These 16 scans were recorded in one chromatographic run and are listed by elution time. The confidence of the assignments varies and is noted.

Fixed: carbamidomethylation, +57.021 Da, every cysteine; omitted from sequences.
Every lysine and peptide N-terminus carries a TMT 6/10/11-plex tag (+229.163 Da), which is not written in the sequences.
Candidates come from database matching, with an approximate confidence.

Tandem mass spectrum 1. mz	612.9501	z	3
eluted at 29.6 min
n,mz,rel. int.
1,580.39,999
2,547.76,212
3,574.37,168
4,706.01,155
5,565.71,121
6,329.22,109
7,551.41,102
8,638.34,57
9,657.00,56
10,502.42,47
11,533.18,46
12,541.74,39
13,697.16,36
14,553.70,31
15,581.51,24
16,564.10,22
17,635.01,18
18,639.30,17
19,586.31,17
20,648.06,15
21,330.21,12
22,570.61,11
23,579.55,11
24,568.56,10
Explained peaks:
ion	m/z
y3+ +PGR	329.22
y10-H3PO4++	502.42
b4-H3PO4+	638.34
b11-H3PO4++	706.01
y10++ or b3-H2O+	551.41
prec-H3PO4+++	580.39
b4-H3PO4+ isotope	639.30
Shortlist:
1) THTS[Phospho]PPRAPSS[Phospho]PGR, fair, 65%
2) T[Phospho]HTSPPRAPSS[Phospho]PGR, speculative, 10%
3) THTS[Phospho]PPRAPS[Phospho]SPGR, speculative, 5%
Same sequence; the site is what is uncertain.

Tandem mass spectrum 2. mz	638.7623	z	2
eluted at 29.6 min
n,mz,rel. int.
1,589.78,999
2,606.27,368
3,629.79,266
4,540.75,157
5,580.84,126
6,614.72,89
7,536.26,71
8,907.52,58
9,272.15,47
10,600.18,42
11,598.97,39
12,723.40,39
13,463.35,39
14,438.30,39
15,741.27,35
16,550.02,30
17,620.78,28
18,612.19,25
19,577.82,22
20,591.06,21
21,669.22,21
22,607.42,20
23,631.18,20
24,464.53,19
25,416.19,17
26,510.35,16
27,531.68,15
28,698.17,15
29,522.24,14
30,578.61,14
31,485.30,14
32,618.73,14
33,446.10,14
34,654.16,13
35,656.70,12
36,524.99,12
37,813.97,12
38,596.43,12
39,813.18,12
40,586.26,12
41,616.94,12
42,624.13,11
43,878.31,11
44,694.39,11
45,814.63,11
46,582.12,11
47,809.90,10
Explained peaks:
ion	m/z
y2+ +PR	272.15
y4+ +PS[Phospho]	536.26
b5+	741.27
y4-H3PO4+	438.30
y5-NH3+	606.27
y8-H3PO4+	878.31
b3-H3PO4+	485.30
b5-H2O+	723.40
b7-H3PO4+	907.52
prec-H3PO4++	589.78
prec-H2O++	629.79
y5-NH3+ isotope	607.42
Shortlist:
1) ADS[Phospho]ASPS[Phospho]PR, firm, 98%
PTMs: phosphorylation on S3 and phosphorylation on S7; Calculated monoisotopic mass: 1275.5101 Da; Matched intensity: 67%; Stretches of unproven order: A1-S5, P6-S7, P8-R9

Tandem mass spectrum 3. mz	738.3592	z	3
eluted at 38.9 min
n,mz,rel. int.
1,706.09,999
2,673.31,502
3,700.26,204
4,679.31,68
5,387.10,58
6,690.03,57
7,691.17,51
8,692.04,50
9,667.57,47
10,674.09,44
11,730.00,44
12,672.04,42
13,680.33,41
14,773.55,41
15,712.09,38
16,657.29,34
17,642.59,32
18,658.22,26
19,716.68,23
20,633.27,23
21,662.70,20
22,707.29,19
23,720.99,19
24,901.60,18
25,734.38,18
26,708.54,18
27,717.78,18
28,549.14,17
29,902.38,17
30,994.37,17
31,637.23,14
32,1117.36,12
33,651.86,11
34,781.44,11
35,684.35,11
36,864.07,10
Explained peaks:
ion	m/z
b3+ +KAD	773.55
y9-H3PO4++	672.04
prec-H3PO4+++	706.09
Shortlist:
1) KADS[Phospho]RSES[Phospho]PTCK, tentative, 60%
2) KADSRS[Phospho]ES[Phospho]PTCK, speculative, 25%
3) KADS[Phospho]RSESPT[Phospho]CK, speculative, 5%
Same sequence; the site is what is uncertain.

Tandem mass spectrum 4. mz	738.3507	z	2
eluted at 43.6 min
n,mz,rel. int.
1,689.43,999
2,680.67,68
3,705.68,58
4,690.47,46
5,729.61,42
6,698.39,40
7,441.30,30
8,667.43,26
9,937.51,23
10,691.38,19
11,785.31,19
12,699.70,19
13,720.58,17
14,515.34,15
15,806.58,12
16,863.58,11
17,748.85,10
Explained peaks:
ion	m/z
y6+	937.51
b5+	785.31
b3-H3PO4+	441.30
prec-H3PO4++	689.43
prec-H2O++	729.61
Shortlist:
1) AAS[Phospho]MDNNSK, good, 90%
PTMs: phosphorylation on S3; Calculated monoisotopic mass: 1474.6893 Da; Matched intensity: 77%; Stretches of unproven order: A1-S3, M4-D5, N6-K9

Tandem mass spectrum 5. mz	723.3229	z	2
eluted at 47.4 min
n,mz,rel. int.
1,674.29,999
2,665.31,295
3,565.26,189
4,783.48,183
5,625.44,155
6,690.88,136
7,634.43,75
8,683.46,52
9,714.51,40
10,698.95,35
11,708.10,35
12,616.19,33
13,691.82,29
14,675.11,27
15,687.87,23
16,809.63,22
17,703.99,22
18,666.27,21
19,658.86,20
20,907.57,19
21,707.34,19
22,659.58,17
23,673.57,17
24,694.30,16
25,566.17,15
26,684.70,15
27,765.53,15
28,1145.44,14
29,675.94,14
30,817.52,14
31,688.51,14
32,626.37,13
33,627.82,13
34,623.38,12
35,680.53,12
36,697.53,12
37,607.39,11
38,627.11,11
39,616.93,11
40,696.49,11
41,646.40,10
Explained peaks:
ion	m/z
y5-H3PO4+	623.38
y7-H3PO4+	809.63
prec-H3PO4++	674.29
prec-H2O++	714.51
Shortlist:
1) AAS[Phospho]VSS[Phospho]LHER, tentative, 60%
2) AASVS[Phospho]S[Phospho]LHER, speculative, 20%
3) AAS[Phospho]VS[Phospho]SLHER, speculative, 10%
Same sequence; the site is what is uncertain.

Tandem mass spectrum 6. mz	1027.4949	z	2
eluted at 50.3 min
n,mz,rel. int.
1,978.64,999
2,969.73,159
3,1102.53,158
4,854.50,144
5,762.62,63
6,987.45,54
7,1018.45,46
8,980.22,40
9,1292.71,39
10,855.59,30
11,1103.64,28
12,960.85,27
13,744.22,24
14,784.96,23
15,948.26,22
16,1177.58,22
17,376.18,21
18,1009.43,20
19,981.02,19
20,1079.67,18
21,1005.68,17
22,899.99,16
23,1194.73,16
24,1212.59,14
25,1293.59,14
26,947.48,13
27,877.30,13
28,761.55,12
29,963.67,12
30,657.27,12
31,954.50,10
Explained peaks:
ion	m/z
y1+ +K	376.18
y4+ +EQE	762.62
y7+ +PQD	1102.53
b8+	1177.58
b9+ +D	1292.71
y6-H2O+	987.45
b6-H3PO4+	854.50
b8-H3PO4+	1079.67
b9-H3PO4+	1194.73
prec-H3PO4++	978.64
prec-H2O++	1018.45
b6-H3PO4+ isotope	855.59
y7+ isotope	1103.64
b9+ isotope	1293.59
Shortlist:
1) PTTQQS[Phospho]PQDEQEK, firm, 98%
PTMs: phosphorylation on S6; Calculated monoisotopic mass: 2052.9771 Da; Matched intensity: 78%; Stretches of unproven order: P1-S6, P7-Q8, E10-E12

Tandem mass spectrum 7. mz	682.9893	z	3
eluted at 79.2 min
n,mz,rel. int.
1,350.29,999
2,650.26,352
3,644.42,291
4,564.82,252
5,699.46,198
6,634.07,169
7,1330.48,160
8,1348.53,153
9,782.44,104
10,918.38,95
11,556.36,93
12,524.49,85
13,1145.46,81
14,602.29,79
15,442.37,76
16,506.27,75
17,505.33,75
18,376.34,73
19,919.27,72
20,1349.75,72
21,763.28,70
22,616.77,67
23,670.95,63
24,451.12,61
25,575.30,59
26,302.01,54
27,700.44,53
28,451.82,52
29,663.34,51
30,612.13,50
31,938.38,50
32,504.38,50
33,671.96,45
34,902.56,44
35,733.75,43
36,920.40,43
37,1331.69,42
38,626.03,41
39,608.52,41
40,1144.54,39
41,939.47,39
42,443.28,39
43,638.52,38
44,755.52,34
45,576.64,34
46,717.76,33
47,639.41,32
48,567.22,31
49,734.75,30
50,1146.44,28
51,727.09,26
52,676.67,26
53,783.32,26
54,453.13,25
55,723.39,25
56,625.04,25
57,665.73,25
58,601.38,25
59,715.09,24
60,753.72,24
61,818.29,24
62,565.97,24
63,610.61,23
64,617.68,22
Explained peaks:
ion	m/z
y1+ +K	376.34
y2+ +E	505.33
y4+ +PP	699.46
y4++	350.29
y7++ +PSQ	506.27
b5+	782.44
b8++ +SS[Phospho]P	567.22
b10+ +SQ	1348.53
y10-H3PO4++	634.07
b7-H3PO4+	938.38
b10-H2O+	1330.48
prec-H3PO4+++	650.26
y4+ isotope	700.44
b5+ isotope	783.32
Shortlist:
1) GTS[Phospho]QVSS[Phospho]PSQPPEK, tentative, 40%
2) GT[Phospho]SQVSS[Phospho]PSQPPEK, speculative, 25%
3) GTS[Phospho]QVS[Phospho]SPSQPPEK, speculative, 15%
4) GT[Phospho]SQVS[Phospho]SPSQPPEK, speculative, 10%
Same sequence; the site is what is uncertain.

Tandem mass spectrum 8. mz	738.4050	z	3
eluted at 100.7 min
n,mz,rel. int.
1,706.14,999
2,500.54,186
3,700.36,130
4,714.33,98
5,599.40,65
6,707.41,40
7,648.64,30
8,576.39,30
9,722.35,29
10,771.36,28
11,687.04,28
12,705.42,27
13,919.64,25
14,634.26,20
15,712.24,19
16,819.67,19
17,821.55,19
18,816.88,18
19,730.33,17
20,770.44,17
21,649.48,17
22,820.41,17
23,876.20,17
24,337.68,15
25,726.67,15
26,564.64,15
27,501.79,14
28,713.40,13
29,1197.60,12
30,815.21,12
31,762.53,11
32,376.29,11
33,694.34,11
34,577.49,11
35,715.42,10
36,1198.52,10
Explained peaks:
ion	m/z
y3+ +LSK	576.39
y10++	722.35
b3+ +SKP	771.36
b5++ +LD	500.54
b8-H3PO4++	648.64
prec-H3PO4+++	706.14
y3+ isotope	577.49
Shortlist:
1) SKPLDQS[Phospho]VEDLSK, good, 95%
PTMs: phosphorylation on S7; Calculated monoisotopic mass: 2212.1961 Da; Matched intensity: 64%; Stretches of unproven order: S1-P3, L4-D5, Q6-D10, L11-K13

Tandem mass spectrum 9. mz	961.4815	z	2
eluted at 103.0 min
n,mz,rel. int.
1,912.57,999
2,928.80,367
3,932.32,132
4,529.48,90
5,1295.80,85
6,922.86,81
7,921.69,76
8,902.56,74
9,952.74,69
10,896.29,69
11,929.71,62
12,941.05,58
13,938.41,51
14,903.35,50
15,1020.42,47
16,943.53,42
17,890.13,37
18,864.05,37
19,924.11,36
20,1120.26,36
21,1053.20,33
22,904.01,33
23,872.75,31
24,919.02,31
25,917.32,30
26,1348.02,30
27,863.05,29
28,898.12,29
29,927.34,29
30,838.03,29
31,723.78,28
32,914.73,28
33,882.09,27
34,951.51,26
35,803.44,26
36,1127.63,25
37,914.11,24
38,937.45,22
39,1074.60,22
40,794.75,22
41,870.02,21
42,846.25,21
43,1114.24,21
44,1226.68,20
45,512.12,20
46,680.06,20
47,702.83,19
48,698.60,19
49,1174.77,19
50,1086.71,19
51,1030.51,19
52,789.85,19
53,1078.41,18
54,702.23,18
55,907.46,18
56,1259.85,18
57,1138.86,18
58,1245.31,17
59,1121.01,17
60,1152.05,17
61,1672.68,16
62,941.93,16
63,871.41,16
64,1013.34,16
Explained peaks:
ion	m/z
y5+	529.48
y10+	1020.42
b6+	902.56
b9+ +PGA	1127.63
b10+ +V	1226.68
y10-H3PO4+	922.86
b11-H3PO4+	1295.80
prec-H3PO4++	912.57
prec-H2O++	952.74
Shortlist:
1) QSQESLPGAVS[Phospho]PLSGR, good, 90%
PTMs: phosphorylation on S11; Calculated monoisotopic mass: 1920.9509 Da; Matched intensity: 43%; Stretches of unproven order: Q1-L6, P7-A9, P12-R16

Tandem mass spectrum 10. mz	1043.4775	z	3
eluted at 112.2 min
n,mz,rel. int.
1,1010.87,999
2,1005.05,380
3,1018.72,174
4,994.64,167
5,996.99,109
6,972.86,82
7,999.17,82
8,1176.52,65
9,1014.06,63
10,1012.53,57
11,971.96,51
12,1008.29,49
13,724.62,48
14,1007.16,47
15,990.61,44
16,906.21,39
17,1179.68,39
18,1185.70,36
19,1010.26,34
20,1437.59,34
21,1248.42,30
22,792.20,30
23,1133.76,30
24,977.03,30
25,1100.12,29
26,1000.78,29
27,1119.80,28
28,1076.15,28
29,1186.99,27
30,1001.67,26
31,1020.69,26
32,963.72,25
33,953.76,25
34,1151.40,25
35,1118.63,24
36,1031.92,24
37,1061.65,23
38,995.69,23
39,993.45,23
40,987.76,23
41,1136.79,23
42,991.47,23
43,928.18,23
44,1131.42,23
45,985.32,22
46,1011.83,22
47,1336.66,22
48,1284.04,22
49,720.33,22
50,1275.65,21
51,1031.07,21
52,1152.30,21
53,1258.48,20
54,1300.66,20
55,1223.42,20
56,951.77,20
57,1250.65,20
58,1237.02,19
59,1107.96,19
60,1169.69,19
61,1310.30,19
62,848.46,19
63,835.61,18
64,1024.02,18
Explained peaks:
ion	m/z
y9+	1018.72
y16++	977.03
b8+	1061.65
b9+ +D	1176.52
b15++	1012.53
b14-H3PO4++	906.21
b15-H3PO4++	963.72
b16-H3PO4++	1007.16
b21-H3PO4++	1258.48
b22-H3PO4++	1336.66
prec-H3PO4+++	1010.87
Shortlist:
1) AYLQGVAEDRDYMS[Phospho]DSEVSSTRPSR, speculative, 35%
2) AYLQGVAEDRDYMSDS[Phospho]EVSSTRPSR, speculative, 15%
3) AYLQGVAEDRDYMSDSEVSS[Phospho]TRPSR, speculative, 10%
4) AYLQGVAEDRDYMSDSEVS[Phospho]STRPSR, speculative, 10%
Same sequence; the site is what is uncertain.

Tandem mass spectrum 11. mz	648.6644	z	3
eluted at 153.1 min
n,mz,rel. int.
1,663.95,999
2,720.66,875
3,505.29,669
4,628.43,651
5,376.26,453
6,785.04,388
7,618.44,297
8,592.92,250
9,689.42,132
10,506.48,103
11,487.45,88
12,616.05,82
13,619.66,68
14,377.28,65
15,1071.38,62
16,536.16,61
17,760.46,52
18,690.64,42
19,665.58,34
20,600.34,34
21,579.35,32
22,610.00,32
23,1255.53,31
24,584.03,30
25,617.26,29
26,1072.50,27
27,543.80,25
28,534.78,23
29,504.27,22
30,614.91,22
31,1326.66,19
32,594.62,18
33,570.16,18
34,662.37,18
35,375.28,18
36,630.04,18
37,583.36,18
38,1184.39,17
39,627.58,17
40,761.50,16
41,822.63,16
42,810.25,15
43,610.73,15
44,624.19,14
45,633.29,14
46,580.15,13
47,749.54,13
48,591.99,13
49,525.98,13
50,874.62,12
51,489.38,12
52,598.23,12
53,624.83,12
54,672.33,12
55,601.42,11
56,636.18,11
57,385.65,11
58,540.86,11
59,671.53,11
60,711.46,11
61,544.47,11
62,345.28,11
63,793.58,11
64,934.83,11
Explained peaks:
ion	m/z
y1+ +K	376.26
y2+ +E	505.29
y3+ +L	618.44
y4+ +A	689.42
y5+ +A	760.46
b7+	1071.38
b7++	536.16
b8++ +L	592.92
b9+ +A	1255.53
b9++	628.43
b10++ +A	663.95
b11++ +L	720.66
b12++ +E	785.04
y3-H2O+	600.34
b7-H3PO4++	487.45
b8-H3PO4++	543.80
b9-H3PO4++	579.35
b10-H3PO4++	614.91
y1+ isotope	377.28
y2+ isotope	506.48
y3-H2O+ isotope	601.42
y5+ isotope	761.50
b7+ isotope	1072.50
Shortlist:
1) DTTS[Phospho]PMELAALEK, tentative, 55%
2) DT[Phospho]TSPMELAALEK, speculative, 25%
3) DTT[Phospho]SPMELAALEK, speculative, 15%
Same sequence; the site is what is uncertain.

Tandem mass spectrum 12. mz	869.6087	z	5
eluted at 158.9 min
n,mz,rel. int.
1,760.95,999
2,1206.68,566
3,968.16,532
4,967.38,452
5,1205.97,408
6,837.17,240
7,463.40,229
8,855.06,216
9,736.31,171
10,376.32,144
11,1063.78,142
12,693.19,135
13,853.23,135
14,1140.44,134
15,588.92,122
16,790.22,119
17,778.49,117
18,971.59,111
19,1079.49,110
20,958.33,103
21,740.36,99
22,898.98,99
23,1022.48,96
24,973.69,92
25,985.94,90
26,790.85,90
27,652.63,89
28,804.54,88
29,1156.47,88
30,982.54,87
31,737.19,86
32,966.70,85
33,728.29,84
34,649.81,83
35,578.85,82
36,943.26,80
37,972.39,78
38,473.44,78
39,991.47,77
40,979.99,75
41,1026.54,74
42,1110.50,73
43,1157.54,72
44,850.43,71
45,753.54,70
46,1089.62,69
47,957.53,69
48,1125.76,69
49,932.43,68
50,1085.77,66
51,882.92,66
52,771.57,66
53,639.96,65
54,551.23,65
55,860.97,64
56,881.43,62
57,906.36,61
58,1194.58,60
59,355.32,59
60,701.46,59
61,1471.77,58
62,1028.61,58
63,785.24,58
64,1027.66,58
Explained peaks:
ion	m/z
y1+ +K	376.32
y2+ +S	463.40
y4+ +NY	740.36
y8+	1156.47
y8++	578.85
y13++	855.06
y15++ +PQ	967.38
y18++ +QGM	1125.76
b1+ +Y[Phospho]	473.44
b9++	753.54
b13++	982.54
b16++ +MQG	1140.44
b17++ +M	1205.97
b4-H2O+	728.29
a7+	991.47
y8+ isotope	1157.54
Shortlist:
1) Y[Phospho]VSSDGTEKEEVTMQGMPQEPVNIEDGDNYSK, speculative, 30%
2) YVS[Phospho]SDGTEKEEVTMQGMPQEPVNIEDGDNYSK, speculative, 30%
3) YVSS[Phospho]DGTEKEEVTMQGMPQEPVNIEDGDNYSK, speculative, 20%
4) YVSSDGT[Phospho]EKEEVTMQGMPQEPVNIEDGDNYSK, speculative, 5%
Same sequence; the site is what is uncertain.

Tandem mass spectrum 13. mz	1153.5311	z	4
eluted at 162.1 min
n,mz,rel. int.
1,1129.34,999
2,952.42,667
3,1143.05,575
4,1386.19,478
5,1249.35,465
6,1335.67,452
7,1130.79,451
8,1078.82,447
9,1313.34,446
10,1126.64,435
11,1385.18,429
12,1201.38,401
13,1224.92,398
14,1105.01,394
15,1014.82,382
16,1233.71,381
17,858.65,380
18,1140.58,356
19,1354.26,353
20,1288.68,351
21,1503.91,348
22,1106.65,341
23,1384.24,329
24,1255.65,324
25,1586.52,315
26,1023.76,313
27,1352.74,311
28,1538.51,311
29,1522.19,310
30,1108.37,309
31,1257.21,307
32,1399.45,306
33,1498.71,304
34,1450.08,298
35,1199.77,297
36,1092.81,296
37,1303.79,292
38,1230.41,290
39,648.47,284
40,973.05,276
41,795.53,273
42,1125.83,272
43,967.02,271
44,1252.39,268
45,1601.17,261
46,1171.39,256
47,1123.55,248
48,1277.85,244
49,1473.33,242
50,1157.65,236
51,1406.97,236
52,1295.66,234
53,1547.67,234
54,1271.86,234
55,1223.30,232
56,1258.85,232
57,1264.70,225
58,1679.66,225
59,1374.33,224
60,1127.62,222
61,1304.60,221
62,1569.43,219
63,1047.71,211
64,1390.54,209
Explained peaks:
ion	m/z
y6+	952.42
y8+ +SS	1126.64
y20++	1335.67
b12++	858.65
b19++	1252.39
b23++	1522.19
b24++ +E	1586.52
b25++ +W	1679.66
prec-H3PO4++++	1129.34
y8+ isotope	1127.62
Shortlist:
1) KCTIAGVAYGHVPEPEDYGCS[Phospho]PDEWQSSQFGDEK, fair, 80%

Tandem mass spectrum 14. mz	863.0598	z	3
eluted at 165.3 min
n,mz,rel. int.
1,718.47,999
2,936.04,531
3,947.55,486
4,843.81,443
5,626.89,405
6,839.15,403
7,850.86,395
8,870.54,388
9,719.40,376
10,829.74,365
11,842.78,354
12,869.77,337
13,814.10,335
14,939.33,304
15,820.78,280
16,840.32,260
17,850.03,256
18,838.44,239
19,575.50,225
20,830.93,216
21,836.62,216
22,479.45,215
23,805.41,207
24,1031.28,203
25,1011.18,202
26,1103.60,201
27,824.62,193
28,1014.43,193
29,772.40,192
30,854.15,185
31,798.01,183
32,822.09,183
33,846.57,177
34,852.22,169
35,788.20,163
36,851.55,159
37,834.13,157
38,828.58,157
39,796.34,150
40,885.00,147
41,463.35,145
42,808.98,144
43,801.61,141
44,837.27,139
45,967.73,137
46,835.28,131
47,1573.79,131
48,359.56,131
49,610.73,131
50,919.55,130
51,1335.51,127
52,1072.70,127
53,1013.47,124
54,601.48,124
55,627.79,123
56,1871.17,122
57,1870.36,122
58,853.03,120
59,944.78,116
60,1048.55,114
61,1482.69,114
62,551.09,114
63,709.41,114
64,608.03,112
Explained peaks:
ion	m/z
y2+ +SK	463.35
y5+ +PAS	718.47
y12++	808.98
y13++ +S	852.22
y15++ +DD	967.73
b9++	610.73
b12++ +DFQ	805.41
b13++ +E	869.77
b9-H2O++	601.48
b12-H2O++	796.34
b13-H3PO4++	820.78
b17-H3PO4++	1014.43
y5+ isotope	719.40
Shortlist:
1) SGS[Phospho]IDDSFTDFQEMPASSK, tentative, 45%
2) SGSIDDS[Phospho]FTDFQEMPASSK, speculative, 30%
3) S[Phospho]GSIDDSFTDFQEMPASSK, speculative, 10%
Same sequence; the site is what is uncertain.

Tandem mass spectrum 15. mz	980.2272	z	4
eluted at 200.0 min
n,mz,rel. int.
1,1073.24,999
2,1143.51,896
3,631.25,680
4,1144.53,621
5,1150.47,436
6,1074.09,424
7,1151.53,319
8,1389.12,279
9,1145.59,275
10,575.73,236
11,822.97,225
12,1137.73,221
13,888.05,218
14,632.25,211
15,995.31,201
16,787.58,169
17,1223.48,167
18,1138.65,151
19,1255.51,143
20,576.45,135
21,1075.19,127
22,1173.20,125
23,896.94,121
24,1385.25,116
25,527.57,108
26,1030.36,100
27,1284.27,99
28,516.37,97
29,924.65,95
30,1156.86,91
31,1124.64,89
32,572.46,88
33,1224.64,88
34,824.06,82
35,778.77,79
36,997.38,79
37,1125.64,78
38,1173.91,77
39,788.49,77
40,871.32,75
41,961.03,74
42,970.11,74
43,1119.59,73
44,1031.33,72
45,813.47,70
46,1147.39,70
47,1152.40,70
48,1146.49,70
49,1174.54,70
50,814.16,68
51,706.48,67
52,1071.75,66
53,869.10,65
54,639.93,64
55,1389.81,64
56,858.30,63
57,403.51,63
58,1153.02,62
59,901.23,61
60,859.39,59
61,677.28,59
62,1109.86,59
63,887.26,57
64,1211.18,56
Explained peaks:
ion	m/z
y10+	1150.47
y10++	575.73
y12++ +GA	639.93
y21++	1073.24
y22++ +E	1137.73
y23++ +A	1173.20
b8+	1030.36
b9+ +L	1143.51
b9++	572.46
b13++	787.58
b14++ +A	822.97
b8+ isotope	1031.33
b9+ isotope	1144.53
y10+ isotope	1151.53
Shortlist:
1) EGSLGDELLPLGYAEPEPQEGASAGAPSPTLELAS[Phospho]R, tentative, 45%
2) EGSLGDELLPLGYAEPEPQEGASAGAPS[Phospho]PTLELASR, tentative, 40%
Same sequence; the site is what is uncertain.

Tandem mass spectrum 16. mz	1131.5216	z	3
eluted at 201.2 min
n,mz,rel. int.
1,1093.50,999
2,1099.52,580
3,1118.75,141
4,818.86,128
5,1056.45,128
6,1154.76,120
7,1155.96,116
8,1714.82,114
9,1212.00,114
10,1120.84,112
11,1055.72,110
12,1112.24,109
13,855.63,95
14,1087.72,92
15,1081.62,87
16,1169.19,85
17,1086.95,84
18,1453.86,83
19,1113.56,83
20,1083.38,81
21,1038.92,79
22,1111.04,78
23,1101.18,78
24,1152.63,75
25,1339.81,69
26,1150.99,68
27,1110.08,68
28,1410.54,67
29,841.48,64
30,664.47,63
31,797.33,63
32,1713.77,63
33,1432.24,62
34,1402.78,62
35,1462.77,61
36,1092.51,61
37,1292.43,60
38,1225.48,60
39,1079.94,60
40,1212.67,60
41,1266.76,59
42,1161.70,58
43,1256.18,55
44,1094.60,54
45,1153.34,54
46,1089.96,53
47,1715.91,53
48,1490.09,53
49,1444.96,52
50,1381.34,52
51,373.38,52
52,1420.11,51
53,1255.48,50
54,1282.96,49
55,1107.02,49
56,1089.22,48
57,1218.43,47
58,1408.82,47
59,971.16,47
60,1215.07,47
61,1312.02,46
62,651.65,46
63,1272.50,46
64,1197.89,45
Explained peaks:
ion	m/z
y3+ +PTR	373.38
y7+	797.33
y21++	1120.84
b4+	664.47
b8+	1152.63
b13+	1713.77
b17++	1055.72
b19++ +QA	1154.76
b20++ +L	1212.00
y21-H2O++	1112.24
Shortlist:
1) SSLFPFEDAFLDDSHGDQALSSGLSS[Phospho]PTR, tentative, 60%
2) SSLFPFEDAFLDDSHGDQALSSGLS[Phospho]SPTR, speculative, 15%
3) SSLFPFEDAFLDDSHGDQALSS[Phospho]GLSSPTR, speculative, 5%
Same sequence; the site is what is uncertain.

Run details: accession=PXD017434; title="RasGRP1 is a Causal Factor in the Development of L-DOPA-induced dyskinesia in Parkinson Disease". In terms of species, the sample is from Mus musculus. The study asks how striatal RasGRP1 contributes to L-DOPA-induced dyskinesia in a 6-hydroxydopamine lesioned mouse model of Parkinson disease. Striatum from wild type and RasGRP1 knockout mice treated with L-DOPA was analysed by TMT-labelled phosphoproteomics, with both genotypes multiplexed in each plex. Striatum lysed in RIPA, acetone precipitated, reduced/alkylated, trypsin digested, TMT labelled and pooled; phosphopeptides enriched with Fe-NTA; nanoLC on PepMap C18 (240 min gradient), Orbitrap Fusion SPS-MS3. Conditions of this sample: material: striatum; treatment: L-DOPA; extract: phosphopeptide enrichment (Fe-NTA). Digestion was done with trypsin. Fragment spectra were generated by CID and measured on Orbitrap Fusion. The fragment scans are low resolution (about ±0.5 m/z).